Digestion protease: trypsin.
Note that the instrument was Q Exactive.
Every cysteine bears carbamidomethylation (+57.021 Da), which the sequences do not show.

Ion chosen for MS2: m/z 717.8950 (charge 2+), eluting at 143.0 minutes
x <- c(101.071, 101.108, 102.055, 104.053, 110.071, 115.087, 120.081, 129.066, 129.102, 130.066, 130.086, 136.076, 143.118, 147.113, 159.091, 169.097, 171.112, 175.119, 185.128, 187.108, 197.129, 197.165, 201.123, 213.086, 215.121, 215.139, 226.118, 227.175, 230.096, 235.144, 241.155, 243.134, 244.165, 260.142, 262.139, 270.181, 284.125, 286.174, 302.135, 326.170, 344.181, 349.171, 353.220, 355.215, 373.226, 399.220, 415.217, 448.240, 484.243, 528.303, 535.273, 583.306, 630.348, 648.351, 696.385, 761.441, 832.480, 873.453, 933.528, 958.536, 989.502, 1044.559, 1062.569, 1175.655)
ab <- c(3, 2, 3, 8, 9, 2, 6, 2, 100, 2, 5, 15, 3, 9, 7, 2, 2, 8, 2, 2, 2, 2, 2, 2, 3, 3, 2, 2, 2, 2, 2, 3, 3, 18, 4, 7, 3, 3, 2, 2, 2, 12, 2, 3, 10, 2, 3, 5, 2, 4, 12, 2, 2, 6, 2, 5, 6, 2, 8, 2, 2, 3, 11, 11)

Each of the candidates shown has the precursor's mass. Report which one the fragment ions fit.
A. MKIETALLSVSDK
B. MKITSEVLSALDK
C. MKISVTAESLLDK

Answer: A

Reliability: confident, 99%
Fragment annotation:
  129.102 y(1)-H2O+
  260.142 b(2)+
  535.273 y(5)+
  349.171 y(3)+
  1062.569 y(10)+
  1175.655 y(11)+
  373.226 b(3)+
  147.113 y(1)+
  933.528 y(9)+
  104.053 imm M
  832.480 y(8)+
  648.351 y(6)+
  130.086 y(1)-NH3+
  761.441 y(7)+
  448.240 y(4)+
  262.139 y(2)+
  415.217 IETA internal
  284.125 ETA-H2O internal
  102.055 imm E
  355.215 b(3)-H2O+
  1044.559 y(10)-H2O+
  286.174 TAL internal
  302.135 ETA internal
  101.108 imm K
  326.170 IET-H2O internal
  630.348 y(6)-H2O+
  344.181 IET internal